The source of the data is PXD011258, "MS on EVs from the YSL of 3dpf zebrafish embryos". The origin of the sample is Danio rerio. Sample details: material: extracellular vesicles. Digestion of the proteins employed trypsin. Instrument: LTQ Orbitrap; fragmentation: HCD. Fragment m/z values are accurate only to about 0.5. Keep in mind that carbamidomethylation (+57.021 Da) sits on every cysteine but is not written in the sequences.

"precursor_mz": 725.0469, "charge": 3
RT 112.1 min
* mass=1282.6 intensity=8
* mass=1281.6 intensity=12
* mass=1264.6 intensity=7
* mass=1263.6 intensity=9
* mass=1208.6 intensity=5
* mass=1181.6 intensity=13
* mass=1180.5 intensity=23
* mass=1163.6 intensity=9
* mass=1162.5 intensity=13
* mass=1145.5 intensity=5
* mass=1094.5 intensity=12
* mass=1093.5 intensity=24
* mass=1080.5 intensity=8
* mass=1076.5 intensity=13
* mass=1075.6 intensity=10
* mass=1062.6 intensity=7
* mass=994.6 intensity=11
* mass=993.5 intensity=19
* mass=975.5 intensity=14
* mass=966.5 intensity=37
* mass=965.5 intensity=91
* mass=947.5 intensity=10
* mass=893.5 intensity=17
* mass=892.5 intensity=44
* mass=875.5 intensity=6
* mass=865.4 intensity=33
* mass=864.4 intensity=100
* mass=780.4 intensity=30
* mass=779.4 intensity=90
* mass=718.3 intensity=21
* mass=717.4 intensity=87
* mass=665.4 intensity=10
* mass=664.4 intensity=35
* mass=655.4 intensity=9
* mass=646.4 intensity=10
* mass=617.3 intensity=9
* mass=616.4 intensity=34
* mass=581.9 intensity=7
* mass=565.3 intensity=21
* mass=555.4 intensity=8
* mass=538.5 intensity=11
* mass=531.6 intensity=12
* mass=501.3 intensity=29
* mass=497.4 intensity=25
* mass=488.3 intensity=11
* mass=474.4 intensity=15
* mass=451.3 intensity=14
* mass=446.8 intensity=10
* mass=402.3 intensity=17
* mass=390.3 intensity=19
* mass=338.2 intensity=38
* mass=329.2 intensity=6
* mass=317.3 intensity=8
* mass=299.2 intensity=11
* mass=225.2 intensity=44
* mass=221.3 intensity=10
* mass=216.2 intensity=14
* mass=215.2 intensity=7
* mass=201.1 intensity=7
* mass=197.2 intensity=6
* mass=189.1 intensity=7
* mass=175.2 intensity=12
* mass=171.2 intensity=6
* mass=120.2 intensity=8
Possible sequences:
1. SHILNVDITSQTFTDVNLR (confidence 99%)
Mods: none
Chemical formula: C94H153N27O32
Monoisotopic mass: 2172.1175 Da
Error: +0.6 ppm
Intensity explained: 86%
Bond coverage: 16 of 18
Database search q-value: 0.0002
Protein: Apolipoprotein Bb, tandem duplicate 1 isoform X1 (apobb.1, A0A8M2B7H0)
Species: Danio rerio
What each peak is: 175.2 (y1), 402.3 (y3), 501.3 (y4), 616.4 (y5), 717.4 (y6), 864.4 (y7), 965.5 (y8), 1093.5 (y9), 1180.5 (y10), 1281.6 (y11), 225.2 (b2), 338.2 (b3), 451.3 (b4), 565.3 (b5), 664.4 (b6), 390.3 (b7++), 892.5 (b8), 446.8 (b8++), 993.5 (b9), 497.4 (b9++), 1080.5 (b10), 1208.6 (b11), 655.4 (b12++), 947.5 (y8-H2O), 1075.6 (y9-H2O), 1076.5 (y9-NH3), 538.5 (y9-H2O++), 1162.5 (y10-H2O), 581.9 (y10-H2O++), 875.5 (b8-NH3), 488.3 (b9-H2O++), 1062.6 (b10-H2O), 197.2 (a2), 646.4 (b6-H2O or b12-H2O++), 779.4 (b7 or b14++), 120.2 (imm(F)), 617.3 (y5 13C), 665.4 (b6 13C), 718.3 (y6 13C), 865.4 (y7 13C), 893.5 (b8 13C), 966.5 (y8 13C), 994.6 (b9 13C), 1094.5 (y9 13C), 1163.6 (y10-H2O 13C), 1181.6 (y10 13C), 1282.6 (y11 13C)